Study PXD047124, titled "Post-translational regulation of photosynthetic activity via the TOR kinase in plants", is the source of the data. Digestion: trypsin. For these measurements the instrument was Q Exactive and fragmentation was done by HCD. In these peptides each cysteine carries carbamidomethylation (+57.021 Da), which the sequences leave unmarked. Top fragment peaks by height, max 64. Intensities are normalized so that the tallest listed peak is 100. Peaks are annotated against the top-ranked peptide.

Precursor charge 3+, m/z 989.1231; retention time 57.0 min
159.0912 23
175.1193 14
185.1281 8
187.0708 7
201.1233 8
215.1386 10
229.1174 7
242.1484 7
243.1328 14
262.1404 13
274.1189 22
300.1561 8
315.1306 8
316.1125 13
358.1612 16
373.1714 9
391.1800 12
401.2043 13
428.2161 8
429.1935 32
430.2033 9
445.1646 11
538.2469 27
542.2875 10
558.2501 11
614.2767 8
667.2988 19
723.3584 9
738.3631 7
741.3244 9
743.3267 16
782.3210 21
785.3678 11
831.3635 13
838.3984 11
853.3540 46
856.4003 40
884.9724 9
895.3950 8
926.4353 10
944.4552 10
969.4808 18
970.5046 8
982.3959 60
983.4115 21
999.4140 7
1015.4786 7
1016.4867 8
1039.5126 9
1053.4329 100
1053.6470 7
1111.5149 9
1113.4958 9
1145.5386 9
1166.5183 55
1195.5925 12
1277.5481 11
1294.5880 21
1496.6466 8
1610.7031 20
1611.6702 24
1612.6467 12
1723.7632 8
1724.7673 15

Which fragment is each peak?
y9 (1053.4329), y8 (982.3959), y10 (1166.5183), y7 (853.3540), b8 (856.4003), b4 (429.1935), y4 (538.2469), W immonium (159.0912), internal SW (274.1189), y6 (782.3210), y11 (1294.5880), y14 (1610.7031), y5 (667.2988), b9 (969.4808), b3 (358.1612), y15 isotope (1724.7673), b2 (243.1328), y2 (262.1404), a4 (401.2043), internal EDA (316.1125), y3 (391.1800), b7 (785.3678), b8-H2O (838.3984), internal DSNQ (445.1646), y11-NH3 (1277.5481), a2 (215.1386), b5 (542.2875), y3-H2O (373.1714), b10-NH3 (1039.5126), internal DQA (315.1306), internal AIDQ (428.2161), y15 (1723.7632), internal IS (201.1233), internal AI (185.1281), internal DAI (300.1561), internal QL (242.1484), internal DA (187.0708), internal ID (229.1174)

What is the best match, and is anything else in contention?
IEDAIDQAISWLDSNQLAEADEFEDK
Est. probability: 0.99

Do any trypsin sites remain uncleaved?
No missed cleavages.

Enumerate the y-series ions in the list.
y2, y3, y4, y5, y6, y7, y8, y9, y10, y11, y14 and y15.

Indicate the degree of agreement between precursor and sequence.
m/z calculated: 989.1244. Resulting error: -1.3 ppm.